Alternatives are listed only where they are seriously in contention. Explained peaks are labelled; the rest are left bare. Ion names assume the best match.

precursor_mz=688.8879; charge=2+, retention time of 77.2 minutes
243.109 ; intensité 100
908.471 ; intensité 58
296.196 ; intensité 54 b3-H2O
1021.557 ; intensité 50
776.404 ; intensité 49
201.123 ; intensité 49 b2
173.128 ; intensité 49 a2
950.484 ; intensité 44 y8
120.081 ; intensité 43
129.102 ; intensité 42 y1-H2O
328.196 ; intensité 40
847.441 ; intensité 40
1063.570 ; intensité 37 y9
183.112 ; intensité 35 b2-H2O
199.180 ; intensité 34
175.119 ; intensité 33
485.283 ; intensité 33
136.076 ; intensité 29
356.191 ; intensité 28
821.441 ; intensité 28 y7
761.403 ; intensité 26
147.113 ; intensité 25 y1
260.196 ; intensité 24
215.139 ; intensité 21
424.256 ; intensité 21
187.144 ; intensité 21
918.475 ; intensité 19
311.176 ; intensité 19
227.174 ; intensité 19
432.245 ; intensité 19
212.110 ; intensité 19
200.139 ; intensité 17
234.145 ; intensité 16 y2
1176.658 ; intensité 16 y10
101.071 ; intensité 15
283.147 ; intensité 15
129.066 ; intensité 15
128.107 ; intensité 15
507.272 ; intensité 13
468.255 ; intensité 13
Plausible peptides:
1. VTLLETEMLLSK [secure, 99%]
Chemical formula: C61H109N13O20S | Cleavages seen: 6 of 11 | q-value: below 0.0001 | Protein: Centrosomal protein of 44 kDa (CEP44, Q9C0F1) | Position in protein: 283-294 | Precursor neutral mass: 1375.761 Da

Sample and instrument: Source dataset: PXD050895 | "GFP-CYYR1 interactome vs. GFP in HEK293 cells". The sample material stems from Homo sapiens. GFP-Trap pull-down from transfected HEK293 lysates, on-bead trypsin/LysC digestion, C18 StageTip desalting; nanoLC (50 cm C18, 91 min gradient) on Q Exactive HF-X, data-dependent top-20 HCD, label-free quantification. The sample: strain: HEK293; material: cell lysate; extract: GFP-Trap affinity pull-down. Cleaved with trypsin. Spectra were acquired by HCD fragmentation; the instrument was Q Exactive HF-X.